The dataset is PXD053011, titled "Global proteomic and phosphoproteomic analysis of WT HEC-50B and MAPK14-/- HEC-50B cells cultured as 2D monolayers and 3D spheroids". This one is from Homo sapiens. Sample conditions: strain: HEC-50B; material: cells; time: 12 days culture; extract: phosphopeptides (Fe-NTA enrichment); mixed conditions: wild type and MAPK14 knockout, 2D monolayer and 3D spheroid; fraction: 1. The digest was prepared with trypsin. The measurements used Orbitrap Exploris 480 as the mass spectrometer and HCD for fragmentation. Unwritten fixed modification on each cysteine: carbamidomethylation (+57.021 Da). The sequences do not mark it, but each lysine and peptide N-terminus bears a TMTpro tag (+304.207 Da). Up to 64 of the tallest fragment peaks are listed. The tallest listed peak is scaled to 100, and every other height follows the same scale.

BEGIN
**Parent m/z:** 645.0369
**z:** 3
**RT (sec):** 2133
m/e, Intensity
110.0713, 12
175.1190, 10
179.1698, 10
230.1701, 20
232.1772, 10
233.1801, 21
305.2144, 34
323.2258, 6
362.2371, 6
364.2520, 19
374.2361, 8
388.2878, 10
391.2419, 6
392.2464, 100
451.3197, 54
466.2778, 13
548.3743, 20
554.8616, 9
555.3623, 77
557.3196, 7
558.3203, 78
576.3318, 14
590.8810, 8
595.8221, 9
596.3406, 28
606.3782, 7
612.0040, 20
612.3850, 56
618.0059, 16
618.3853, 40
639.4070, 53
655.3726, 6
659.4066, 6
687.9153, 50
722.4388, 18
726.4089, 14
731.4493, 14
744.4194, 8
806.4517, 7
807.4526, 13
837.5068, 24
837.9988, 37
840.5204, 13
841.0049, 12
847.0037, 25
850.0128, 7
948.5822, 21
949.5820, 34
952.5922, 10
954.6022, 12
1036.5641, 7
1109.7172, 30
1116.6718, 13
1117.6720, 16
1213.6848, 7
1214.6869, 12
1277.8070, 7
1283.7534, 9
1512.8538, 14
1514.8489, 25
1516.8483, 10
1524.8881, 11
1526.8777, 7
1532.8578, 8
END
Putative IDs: {"SPS[+79.9663]PAPEKK": 0.98}
PTMs: phosphorylation on S3
Theoretical neutral mass: 1932.0903 Da
Precursor mass error: -0.7 ppm
Explained intensity: 39%
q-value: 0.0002
Protein: Serine/arginine repetitive matrix protein 1 (SRRM1, Q8IYB3)
Order not shown by the fragments: P2-S3, P6-K8
What each peak is: y1 = 451.3197, y4 = 1109.7172, y4++ = 555.3623, y5++ = 590.8810, y6 = 1277.8070, y6++ = 639.4070, b1 = 392.2464, y8-H3PO4++ = 722.4388, b3-H3PO4 = 558.3203, b4-H3PO4 = 655.3726, b5-H3PO4 = 726.4089, a1 = 364.2520, int(PEK) = 659.4066, cleaved tag = 305.2144